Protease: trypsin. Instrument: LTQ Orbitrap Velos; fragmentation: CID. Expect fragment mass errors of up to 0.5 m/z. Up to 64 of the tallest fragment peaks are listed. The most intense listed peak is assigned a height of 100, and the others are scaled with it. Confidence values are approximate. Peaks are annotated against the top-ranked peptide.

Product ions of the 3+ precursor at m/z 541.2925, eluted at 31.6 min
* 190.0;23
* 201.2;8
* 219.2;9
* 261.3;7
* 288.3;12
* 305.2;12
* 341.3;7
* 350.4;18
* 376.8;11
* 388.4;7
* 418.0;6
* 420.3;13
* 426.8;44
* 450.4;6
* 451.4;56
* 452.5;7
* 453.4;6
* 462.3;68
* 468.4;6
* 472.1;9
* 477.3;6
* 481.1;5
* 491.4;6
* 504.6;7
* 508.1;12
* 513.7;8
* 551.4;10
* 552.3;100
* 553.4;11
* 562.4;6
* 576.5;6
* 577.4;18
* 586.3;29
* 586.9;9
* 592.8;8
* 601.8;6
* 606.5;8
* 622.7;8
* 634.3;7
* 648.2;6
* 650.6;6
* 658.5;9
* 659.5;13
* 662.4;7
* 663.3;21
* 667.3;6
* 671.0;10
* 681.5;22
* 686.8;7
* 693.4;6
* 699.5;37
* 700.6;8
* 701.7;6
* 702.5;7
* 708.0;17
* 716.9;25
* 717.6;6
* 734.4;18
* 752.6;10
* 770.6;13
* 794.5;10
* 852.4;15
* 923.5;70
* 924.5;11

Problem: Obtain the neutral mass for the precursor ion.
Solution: 1620.856 Da, calculated as (m/z − 1.00728) × 3.

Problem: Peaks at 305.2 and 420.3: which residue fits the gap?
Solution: The peaks are 115.1 apart, matching aspartate (D) with residue mass 115.0.

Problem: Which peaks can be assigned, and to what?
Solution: b1 190.0, b2 305.2, y3 2+ 350.4, y4-H2O 2+ 376.8, b3 420.3, b4 2+ 426.8, y1 451.4, y1 iso1 452.5, b5 2+ 462.3, y2 552.3, y2 iso1 553.4, b7-H2O 2+ 577.4, b7 2+ 586.3, y6 2+ 659.5, y3-H2O 681.5, y3 699.5, y3 iso1 700.6, y7-H2O 2+ 708.0, y7 2+ 716.9, y4 770.6, b4 852.4, b5 923.5, b5 iso1 924.5

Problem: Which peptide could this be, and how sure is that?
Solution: (+42.01)-M(+15.99)DDK(+304.21)AFTK(+304.21) [firm, 99%]